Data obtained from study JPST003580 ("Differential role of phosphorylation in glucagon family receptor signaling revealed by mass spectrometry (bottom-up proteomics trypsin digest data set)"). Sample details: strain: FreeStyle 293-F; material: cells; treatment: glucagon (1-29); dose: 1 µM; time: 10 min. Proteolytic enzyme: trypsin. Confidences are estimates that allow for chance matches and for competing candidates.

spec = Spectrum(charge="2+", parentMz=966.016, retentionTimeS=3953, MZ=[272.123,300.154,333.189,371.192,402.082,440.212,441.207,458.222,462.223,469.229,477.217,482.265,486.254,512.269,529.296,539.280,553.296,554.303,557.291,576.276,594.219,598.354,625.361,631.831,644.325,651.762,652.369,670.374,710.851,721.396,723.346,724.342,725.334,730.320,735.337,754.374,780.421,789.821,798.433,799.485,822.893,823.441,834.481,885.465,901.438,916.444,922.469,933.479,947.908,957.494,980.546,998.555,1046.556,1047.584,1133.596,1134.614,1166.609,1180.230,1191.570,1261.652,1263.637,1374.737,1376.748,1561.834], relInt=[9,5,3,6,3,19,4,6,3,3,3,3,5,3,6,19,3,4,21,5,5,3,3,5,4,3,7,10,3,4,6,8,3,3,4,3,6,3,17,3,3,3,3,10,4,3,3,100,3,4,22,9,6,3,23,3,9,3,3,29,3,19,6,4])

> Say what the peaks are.
y3 +TGR at 333.189, y4 +E at 462.223, y5 +N at 576.276, y6 +F at 723.346, y8 +PI at 933.479, y9 +I at 1046.556, y10 +S at 1133.596, y11 +Q at 1261.652, y12 +I at 1374.737, b3 +AEA at 272.123, b4 +V at 371.192, b5 +S at 458.222, b6 +V at 557.291, b7 +I at 670.374, b8 +Q at 798.433, b9 +S at 885.465, b10 +I at 998.555, y8-NH3 at 916.444, b5-H2O at 440.212, b6-H2O at 539.280, b7-H2O at 652.369, b8-H2O at 780.421, b10-H2O at 980.546, a6 at 529.296, precursor-NH3 2+ at 957.494, int(EAV) at 300.154

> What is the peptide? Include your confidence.
AEAVSVIQSIPIFNETGR [0.99]

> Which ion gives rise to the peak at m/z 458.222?
The ion at m/z 458.222 is b5, corresponding to the first 5 residues (AEAVS), charge 1+.

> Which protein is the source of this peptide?
Very-long-chain (3R)-3-hydroxyacyl-CoA dehydratase 3 (HACD3, Q9P035), residues 292 to 309.

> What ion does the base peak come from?
mz=933.479; ion=y8; description=the last 8 residues (PIFNETGR), charge 1+

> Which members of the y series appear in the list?
y3, y4, y5, y6, y8, y9, y10, y11 and y12.